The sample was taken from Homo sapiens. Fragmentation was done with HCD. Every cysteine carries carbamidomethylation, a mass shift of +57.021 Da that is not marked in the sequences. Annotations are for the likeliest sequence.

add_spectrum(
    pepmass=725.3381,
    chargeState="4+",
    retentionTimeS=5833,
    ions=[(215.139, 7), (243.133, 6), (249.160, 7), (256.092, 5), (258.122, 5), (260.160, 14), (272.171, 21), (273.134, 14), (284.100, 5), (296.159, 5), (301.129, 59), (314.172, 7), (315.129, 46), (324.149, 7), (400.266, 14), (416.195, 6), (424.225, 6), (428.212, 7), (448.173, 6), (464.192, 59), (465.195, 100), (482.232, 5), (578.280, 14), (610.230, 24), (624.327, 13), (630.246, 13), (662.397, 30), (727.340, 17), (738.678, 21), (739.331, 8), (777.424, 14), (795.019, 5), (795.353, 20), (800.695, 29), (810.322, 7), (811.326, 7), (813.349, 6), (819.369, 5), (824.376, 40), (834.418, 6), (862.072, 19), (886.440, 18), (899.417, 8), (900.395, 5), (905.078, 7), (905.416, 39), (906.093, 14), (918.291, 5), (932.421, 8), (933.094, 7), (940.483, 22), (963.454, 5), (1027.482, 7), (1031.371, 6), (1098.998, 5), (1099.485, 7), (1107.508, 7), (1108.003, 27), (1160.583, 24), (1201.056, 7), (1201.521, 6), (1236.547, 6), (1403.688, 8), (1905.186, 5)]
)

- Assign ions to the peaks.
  {"272.171": "y2", "400.266": "y3", "662.397": "y5", "777.424": "y6", "940.483": "y7", "314.172": "y7(3+)", "1160.583": "y9", "834.418": "y13(2+)", "963.454": "y15(2+)", "1027.482": "y16(2+)", "1107.508": "y17(2+)", "738.678": "y17(3+)", "800.695": "y18(3+)", "824.376": "y19(3+)", "862.072": "y20(3+)", "905.078": "y21(3+)", "315.129": "b3", "428.212": "b4", "1098.998": "y17-NH3(2+)"}

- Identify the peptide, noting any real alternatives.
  {"NAELAWCQEEHKNQGYYDYVKPR": "99%"}

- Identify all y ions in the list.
  y2, y3, y5, y6, y7, y9, y13, y15, y16, y17, y18, y19, y20 and y21.

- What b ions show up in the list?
  b3 and b4.